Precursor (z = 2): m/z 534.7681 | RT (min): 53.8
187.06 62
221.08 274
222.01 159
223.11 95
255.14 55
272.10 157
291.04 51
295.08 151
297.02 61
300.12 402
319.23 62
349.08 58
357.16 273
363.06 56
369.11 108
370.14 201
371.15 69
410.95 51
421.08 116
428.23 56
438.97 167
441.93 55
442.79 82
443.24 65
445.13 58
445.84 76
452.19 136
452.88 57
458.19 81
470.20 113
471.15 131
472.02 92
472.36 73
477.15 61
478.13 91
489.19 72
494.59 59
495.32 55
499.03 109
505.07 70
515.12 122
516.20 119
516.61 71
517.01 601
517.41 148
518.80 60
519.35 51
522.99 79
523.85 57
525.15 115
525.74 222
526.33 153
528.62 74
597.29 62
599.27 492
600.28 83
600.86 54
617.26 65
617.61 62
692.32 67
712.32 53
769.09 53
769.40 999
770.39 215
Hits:
1) LWGLFCSSR, very high
Modified residues: none; Molecular formula: C49H73N13O12S; Monoisotopic mass: 1067.5222 Da; Mass error: -0.6 ppm; Explained intensity: 41%; Bonds covered: 6 of 8; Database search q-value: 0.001; Protein match: Solute carrier family 12 member 5 (Slc12a5, Q91V14); Precursor neutral mass: 1067.522 Da
Identified fragments: 769.40 is y7 | 599.27 is y5 | 300.12 is b2 | 357.16 is b3 | 525.74 is parent-H2O^2 | 770.39 is y7 M+1 | 272.10 is a2 | 452.19 is y4 | 470.20 is b4 | 478.13 is y8^2 | 600.28 is y5 M+1 | 692.32 is a6 | 617.26 is b5 | 349.08 is y3 | 712.32 is y6

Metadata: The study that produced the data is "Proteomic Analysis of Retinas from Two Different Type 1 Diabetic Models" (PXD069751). The biological source of the sample is Mus musculus. The peptides come from proteins digested with trypsin. MS/MS on Orbitrap Eclipse, fragmentation by CID. Fragment tolerance: 0.5 m/z.